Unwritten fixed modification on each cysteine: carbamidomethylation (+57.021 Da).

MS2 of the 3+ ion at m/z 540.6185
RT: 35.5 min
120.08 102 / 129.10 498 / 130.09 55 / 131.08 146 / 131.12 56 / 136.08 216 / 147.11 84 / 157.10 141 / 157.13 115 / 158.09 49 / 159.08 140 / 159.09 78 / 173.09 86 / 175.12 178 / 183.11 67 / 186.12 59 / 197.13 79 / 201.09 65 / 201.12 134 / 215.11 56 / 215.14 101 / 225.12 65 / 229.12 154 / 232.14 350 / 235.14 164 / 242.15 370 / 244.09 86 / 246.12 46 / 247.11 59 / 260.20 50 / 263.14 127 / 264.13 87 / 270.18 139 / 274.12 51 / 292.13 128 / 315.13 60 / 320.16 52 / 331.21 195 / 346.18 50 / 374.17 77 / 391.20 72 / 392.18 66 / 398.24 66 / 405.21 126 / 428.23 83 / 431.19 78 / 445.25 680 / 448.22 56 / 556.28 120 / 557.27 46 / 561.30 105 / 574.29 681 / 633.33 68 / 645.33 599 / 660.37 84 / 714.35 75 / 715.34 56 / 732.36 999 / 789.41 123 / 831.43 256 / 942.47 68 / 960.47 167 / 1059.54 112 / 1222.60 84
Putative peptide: GVIQYVEVSAENVGR (99%)
Modifications: none
Theoretical neutral mass: 1618.8315 Da
Protein match: Alkyl hydroperoxide reductase C (Cthe_1965, A3DGV4)
Peptide ends: one end was not made by the enzyme
Order not shown by the fragments: G1-V2
Annotated peaks: 175.12 y1 | 232.14 y2 | 331.21 y3 | 445.25 y4 | 574.29 y5 | 645.33 y6 | 732.36 y7 | 831.43 y8 | 960.47 y9 | 1059.54 y10 | 1222.60 y11 | 157.10 b2 | 270.18 b3 | 398.24 b4 | 561.30 b5 | 660.37 b6 | 789.41 b7 | 158.09 y1-NH3 | 215.11 y2-NH3 | 428.23 y4-NH3 | 556.28 y5-H2O | 557.27 y5-NH3 | 714.35 y7-H2O | 715.34 y7-NH3 | 942.47 y9-H2O | 129.10 a2 | 131.08 internal SA-CO | 159.08 internal SA | 173.09 internal AE-CO | 201.09 internal AE | 201.12 internal VE-CO | 229.12 internal VE | 235.14 internal YV-CO | 242.15 internal IQ | 244.09 internal EN | 263.14 internal YV | 264.13 internal QY-CO | 292.13 internal QY | 315.13 internal AEN | 374.17 internal YVE-H2O | 391.20 internal QYV | 392.18 internal YVE | 405.21 internal IQY | 136.08 Imm-Y

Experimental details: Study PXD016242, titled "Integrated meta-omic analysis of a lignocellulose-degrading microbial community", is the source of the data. Conditions of this sample: organism: SEM1b microbial consortium (Ruminiclostridium thermocellum, Coprothermobacter proteolyticus, Methanothermobacter thermautotrophicus and others); material: cells from culture; medium: spruce cellulose medium; time: 13 h. Enzymatic digestion was performed using trypsin. Fragment spectra were generated by HCD and measured on Q Exactive.